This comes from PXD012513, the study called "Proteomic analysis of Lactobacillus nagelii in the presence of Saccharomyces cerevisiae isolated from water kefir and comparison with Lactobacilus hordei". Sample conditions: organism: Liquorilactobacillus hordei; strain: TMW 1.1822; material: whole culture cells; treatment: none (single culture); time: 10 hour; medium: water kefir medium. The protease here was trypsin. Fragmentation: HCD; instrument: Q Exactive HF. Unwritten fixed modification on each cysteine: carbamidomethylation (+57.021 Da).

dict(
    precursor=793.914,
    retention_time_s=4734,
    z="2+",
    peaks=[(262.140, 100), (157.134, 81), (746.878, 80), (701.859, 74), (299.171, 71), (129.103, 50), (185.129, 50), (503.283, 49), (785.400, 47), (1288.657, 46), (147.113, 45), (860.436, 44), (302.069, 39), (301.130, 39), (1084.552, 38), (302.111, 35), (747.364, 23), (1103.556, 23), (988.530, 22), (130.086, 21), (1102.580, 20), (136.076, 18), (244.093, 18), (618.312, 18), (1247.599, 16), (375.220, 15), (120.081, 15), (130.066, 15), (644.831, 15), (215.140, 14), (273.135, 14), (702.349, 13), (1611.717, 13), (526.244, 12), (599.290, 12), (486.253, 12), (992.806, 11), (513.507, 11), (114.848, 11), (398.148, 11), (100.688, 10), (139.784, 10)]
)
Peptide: AINWNKLEDQIDK [99%]
Chemical formula: C70H111N19O23
Theoretical neutral mass: 1585.8100 Da
Intensity explained: 72%
Bonds covered: 11 of 12
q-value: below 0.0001
Source protein: ribonucleoside-diphosphate reductase (BSQ49_02840, A0A3Q8CSE3)
Residues: 7-19
Residues whose order the peaks leave open: A1-I2
Peaks accounted for: y1 (147.113), y2 (262.140), y3 (375.220), y4 (503.283), y5 (618.312), y6 (747.364), y7 (860.436), y8 (988.530), y9 (1102.580), y10 (1288.657), y10^2+ (644.831), y11^2+ (701.859), b2 (185.129), b3 (299.171), b5 (599.290), b9 (1084.552), y1-H2O (129.103), y1-NH3 (130.086), y4-NH3 (486.253), a2 (157.134), prec-NH3^2+ (785.400), int DQ (244.093), int NW-CO (273.135), int NW (301.130)